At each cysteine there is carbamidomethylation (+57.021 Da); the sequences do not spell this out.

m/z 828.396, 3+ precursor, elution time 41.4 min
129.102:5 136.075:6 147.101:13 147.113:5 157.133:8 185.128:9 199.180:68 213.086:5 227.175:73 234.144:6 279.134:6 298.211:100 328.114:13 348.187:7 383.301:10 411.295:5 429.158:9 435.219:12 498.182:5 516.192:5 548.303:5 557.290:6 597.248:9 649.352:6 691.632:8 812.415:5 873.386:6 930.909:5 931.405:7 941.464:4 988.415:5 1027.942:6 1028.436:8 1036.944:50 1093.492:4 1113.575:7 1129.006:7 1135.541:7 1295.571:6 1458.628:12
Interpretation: IIALPDDTSVYCGHEYTLSNSK
Certainty: confident, 99%
Modified residues: only the fixed ones | Formula: C108H167N27O38S | Intensity explained: 90% | Cleavages seen: 17 of 21 | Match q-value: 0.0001 | Observed mass: 2482.166 Da | Order not fixed by the main ion series: T8-V10, G13-H14
Matched peaks: 147.113 y1, 234.144 y2, 348.187 y3, 435.219 y4, 548.303 y5, 649.352 y6, 812.415 y7, 941.464 y8, 1135.541 y10, 1295.571 y11, 1458.628 y12, 873.386 y15++, 930.909 y16++, 988.415 y17++, 1036.944 y18++, 1093.492 y19++, 1129.006 y20++, 227.175 b2, 298.211 b3, 411.295 b4, 129.102 y1-H2O, 1027.942 y18-H2O++, 1028.436 y18-NH3++, 199.180 a2, 383.301 a4, 157.133 IA-CO internal, 185.128 IA internal, 213.086 PD internal, 328.114 PDD internal, 429.158 PDDT internal, 516.192 PDDTS internal, 136.075 Imm-Y, 931.405 y16++ isotope

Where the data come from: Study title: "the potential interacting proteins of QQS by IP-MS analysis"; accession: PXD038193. The sample is from Arabidopsis thaliana. The sample: material: anthers; time: flower stage 12-15; genotype: QQS overexpression (35S:QQS-GFP); extract: anti-GFP immunoprecipitation. Enzymatic digestion was performed using trypsin. Fragmentation was carried out by HCD, with LTQ as the instrument.